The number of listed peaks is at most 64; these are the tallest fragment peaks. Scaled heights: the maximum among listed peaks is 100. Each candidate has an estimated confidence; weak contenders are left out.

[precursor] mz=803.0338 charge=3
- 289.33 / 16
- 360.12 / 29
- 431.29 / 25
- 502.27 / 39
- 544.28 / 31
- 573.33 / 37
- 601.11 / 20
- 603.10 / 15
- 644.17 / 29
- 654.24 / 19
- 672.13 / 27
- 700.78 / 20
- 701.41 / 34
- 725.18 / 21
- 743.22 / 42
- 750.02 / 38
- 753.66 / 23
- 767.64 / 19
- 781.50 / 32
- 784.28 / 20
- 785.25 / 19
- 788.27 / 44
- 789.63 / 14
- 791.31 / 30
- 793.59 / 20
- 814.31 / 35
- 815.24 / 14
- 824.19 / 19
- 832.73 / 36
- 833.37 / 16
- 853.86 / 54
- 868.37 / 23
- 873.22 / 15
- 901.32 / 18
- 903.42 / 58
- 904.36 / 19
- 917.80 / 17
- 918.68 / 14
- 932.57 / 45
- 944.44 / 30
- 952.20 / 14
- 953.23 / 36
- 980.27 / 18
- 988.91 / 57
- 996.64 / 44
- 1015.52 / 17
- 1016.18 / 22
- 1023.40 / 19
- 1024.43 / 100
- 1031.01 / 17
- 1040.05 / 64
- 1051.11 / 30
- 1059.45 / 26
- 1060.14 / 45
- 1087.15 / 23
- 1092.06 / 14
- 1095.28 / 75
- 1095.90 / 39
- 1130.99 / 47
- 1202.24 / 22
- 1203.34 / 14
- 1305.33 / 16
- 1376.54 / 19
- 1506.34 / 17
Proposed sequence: SAAVSGAGAAASDADSSGADSGAAAAAAAK [confident]
Mods: none; Molecular formula: C94H155N31O43; Error: -4.1 ppm; Share of listed intensity explained: 67%; Cleavages seen: 18 of 29; Observed mass: 2406.080 Da
Assignments:
y4 360.12
y5 431.29
y6 502.27
b7 544.28
y7 573.33
b9-H2O 654.24
y9 701.41
b10 743.22
y18++ 753.66
y10 788.27
b11 814.31
b11 iso1 815.24
y20++ 832.73
b21++ 853.86
y21++ 868.37
b12 901.32
y11 903.42
y11 iso1 904.36
b23++ 917.80
y23++ 932.57
b24-H2O++ 944.44
b24++ 953.23
b25++ 988.91
y25++ 996.64
b26-H2O++ 1015.52
b26++ 1024.43
y26-H2O++ 1031.01
y26++ 1040.05
b27-H2O++ 1051.11
a14 1059.45
b27++ 1060.14
b28++ 1095.28
b29++ 1130.99
b17 1376.54

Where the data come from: Source organism: Oryza sativa. The sample: material: undifferentiated cultured cells; extract: tryptic digest; fraction: SCX flow-through. Digestion of the proteins employed trypsin. For these measurements the instrument was LTQ Orbitrap and fragmentation was done by CID. Low-resolution MS/MS; allow 0.5 m/z on fragment masses.